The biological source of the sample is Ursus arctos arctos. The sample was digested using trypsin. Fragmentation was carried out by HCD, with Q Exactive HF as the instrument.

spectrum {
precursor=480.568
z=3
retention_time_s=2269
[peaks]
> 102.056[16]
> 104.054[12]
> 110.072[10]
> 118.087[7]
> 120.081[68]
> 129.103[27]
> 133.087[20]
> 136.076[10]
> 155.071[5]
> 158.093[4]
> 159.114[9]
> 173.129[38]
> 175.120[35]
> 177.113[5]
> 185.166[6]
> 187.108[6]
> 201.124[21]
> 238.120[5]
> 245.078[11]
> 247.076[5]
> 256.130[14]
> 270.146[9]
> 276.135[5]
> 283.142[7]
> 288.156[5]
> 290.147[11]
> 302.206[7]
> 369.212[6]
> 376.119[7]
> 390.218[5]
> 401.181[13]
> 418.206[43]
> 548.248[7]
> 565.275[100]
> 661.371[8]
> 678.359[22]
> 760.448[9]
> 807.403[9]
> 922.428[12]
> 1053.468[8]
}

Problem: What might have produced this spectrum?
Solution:
1. VSSIMDELFQDR 0.99

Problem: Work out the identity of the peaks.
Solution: 102.056 [E immonium] | 104.054 [M immonium] | 120.081 [F immonium] | 158.093 [y1-NH3] | 159.114 [a2] | 173.129 [int. SI-CO] | 175.120 [y1] | 187.108 [b2] | 201.124 [int. SI] | 245.078 [int. DE] | 247.076 [int. MD] | 256.130 [b3-H2O] | 270.146 [int. SSI-H2O] | 276.135 [int. FQ] | 283.142 [y4++] | 288.156 [int. SSI] | 290.147 [y2] | 369.212 [b4-H2O] | 376.119 [int. MDE] | 401.181 [y3-NH3] | 418.206 [y3] | 548.248 [y4-NH3] | 565.275 [y4] | 678.359 [y5] | 807.403 [y6] | 922.428 [y7] | 1053.468 [y8]

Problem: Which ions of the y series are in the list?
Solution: y1, y2, y3, y4, y5, y6, y7 and y8.

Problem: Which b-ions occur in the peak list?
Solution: b2.

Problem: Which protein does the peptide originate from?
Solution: Clusterin (CLU, A0A452R7Y0, Ursus americanus), residues 182 to 193; number of other genes with the same peptide: 1.

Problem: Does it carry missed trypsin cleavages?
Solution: None.